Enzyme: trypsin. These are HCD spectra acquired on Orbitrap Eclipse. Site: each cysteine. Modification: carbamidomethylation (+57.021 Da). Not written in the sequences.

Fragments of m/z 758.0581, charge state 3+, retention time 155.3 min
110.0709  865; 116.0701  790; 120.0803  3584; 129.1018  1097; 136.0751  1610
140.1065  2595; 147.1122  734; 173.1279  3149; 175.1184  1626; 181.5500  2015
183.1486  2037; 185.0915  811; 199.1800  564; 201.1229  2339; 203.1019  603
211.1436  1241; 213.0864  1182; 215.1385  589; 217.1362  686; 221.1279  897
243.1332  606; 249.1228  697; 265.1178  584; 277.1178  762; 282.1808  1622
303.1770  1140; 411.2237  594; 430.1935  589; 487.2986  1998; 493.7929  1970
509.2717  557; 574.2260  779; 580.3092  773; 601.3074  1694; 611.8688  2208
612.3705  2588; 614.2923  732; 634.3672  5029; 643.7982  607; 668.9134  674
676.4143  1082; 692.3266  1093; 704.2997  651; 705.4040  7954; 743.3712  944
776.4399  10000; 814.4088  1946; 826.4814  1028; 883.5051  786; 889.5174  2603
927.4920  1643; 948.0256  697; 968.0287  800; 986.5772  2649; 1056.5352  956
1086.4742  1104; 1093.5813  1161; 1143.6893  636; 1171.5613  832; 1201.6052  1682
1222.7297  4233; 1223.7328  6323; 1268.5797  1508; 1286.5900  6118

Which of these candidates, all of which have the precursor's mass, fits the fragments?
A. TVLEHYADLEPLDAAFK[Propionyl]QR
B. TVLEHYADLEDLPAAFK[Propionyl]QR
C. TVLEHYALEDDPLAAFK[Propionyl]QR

Option: C; peptide: TVLEHYALEDDPLAAFK[Propionyl]QR.

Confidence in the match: 90%
Fragment ions:
Imm-H: 110.0709
Imm-F: 120.0803
Imm-Y: 136.0751
a2: 173.1279
y1: 175.1184
PL-CO internal: 183.1486
DP-CO internal: 185.0915
b2: 201.1229
PL internal: 211.1436
DP internal: 213.0864
LE-CO internal: 215.1385
LE internal: 243.1332
PLA internal: 282.1808
y2: 303.1770
y3: 487.2986
y8^2+: 493.7929
b5: 580.3092
y4: 634.3672
b11^2+: 643.7982
b12^2+: 692.3266
y5: 705.4040
b6: 743.3712
y6: 776.4399
b7: 814.4088
y7: 889.5174
b8: 927.4920
y8: 986.5772
b9: 1056.5352
b10: 1171.5613
b11-H2O: 1268.5797
b11: 1286.5900